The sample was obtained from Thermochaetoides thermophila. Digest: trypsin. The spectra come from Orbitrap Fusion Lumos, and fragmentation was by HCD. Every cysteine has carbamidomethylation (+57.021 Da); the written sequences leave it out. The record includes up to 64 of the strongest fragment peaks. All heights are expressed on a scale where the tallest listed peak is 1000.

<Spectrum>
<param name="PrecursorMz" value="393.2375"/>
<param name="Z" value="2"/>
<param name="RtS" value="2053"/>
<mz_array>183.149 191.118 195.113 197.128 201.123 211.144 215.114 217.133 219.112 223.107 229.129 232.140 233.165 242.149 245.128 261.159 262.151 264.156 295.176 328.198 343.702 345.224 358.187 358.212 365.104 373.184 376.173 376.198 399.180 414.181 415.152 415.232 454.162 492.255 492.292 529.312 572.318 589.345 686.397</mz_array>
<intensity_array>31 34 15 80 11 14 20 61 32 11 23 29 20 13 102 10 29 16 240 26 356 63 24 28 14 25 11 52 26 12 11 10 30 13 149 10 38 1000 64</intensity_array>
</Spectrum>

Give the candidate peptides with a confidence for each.
VPPFIGR (firm)

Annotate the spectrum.
195.113 [internal PP] | 197.128 [b2+] | 215.114 [y2-NH3+] | 217.133 [internal PF-CO] | 232.140 [y2+] | 233.165 [internal FI-CO] | 245.128 [internal PF] | 261.159 [internal FI] | 295.176 [y5++] | 328.198 [y3-NH3+] | 343.702 [y6++] | 345.224 [y3+] | 358.212 [internal PFI] | 415.232 [internal PFIG] | 492.292 [y4+] | 572.318 [y5-NH3+] | 589.345 [y5+] | 686.397 [y6+]

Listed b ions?
b2.

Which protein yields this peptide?
Uncharacterized protein (CTHT_0029880, G0S8H3, Chaetomium thermophilum), residues 456 to 462.

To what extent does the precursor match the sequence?
m/z (calc) = 393.2371; error = +1.1 ppm.

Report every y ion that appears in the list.
y2, y3, y4, y5 and y6.